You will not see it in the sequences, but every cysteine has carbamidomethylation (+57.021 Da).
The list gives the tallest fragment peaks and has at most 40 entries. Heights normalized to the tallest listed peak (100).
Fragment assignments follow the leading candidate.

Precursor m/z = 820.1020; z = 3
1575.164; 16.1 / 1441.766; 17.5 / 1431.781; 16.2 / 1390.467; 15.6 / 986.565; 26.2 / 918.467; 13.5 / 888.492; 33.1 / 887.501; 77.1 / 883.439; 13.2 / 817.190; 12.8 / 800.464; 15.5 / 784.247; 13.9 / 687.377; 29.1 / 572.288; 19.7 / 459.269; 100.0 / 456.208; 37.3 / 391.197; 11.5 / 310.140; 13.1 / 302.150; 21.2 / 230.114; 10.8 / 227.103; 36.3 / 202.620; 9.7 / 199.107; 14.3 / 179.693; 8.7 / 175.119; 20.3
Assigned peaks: 175.119 y1, 459.269 y4, 687.377 y6, 800.464 y7, 887.501 y8, 986.565 y9, 1441.766 y13, 391.197 b4, 918.467 b9, 302.150 b3-H2O, 572.288 b6-H2O, 199.107 int PE-CO, 227.103 int PE, 230.114 int TQ, 456.208 int PETQ
Rank 1: ATFAQALQSVPETQVSILDNGLR, probability 0.90
PTMs: none
Elemental formula: C107H176N30O36
Monoisotopic mass: 2457.2864 Da
Error: -0.9 ppm
Bonds covered: 9 of 22
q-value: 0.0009
Precursor neutral mass: 2457.284 Da
Cleavage: one end was not made by the enzyme

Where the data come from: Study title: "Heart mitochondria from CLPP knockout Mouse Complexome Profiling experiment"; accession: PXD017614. Source organism: Mus musculus. Sample details: material: heart mitochondria; extract: digitonin, BN-PAGE gel slices. Proteins were proteolysed with trypsin. Data were collected on Q Exactive. Fragment peaks have been charge-reduced to 1+ wherever their charge could be determined.